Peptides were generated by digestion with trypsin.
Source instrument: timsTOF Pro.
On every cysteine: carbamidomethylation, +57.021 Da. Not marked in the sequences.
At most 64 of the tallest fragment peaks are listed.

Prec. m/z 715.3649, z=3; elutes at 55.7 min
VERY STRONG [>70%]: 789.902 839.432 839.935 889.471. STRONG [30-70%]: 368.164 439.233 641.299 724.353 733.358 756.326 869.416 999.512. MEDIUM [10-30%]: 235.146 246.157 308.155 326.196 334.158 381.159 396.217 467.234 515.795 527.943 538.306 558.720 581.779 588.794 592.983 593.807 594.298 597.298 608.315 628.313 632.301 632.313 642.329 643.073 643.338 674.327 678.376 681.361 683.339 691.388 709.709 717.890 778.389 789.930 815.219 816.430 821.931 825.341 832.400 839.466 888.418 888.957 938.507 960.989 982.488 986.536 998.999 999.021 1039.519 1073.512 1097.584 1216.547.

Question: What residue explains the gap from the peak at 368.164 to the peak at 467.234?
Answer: Spacing 99.070 -> valine (V), residue mass 99.068.

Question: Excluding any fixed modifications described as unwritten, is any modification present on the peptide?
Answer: None to report.

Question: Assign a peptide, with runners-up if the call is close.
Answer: FGYVVLTTSHGILDHEEAR
Conf.: high, 99%

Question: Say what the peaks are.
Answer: y2 (246.16) | b3 (368.16) | a4 (439.23) | b4 (467.23) | y10++ (588.79) | y16+++ (592.98) | y11++ (632.31) | y5 (641.30) | y12-NH3++ (674.33) | y13-H2O++ (724.35) | y13++ (733.36) | y6 (756.33) | y14++ (789.90) | y15++ (839.43) | y15++ iso1 (839.94) | y7 (869.42) | y16++ (888.96) | y8 (982.49) | y18++ (999.00) | y9 (1039.52)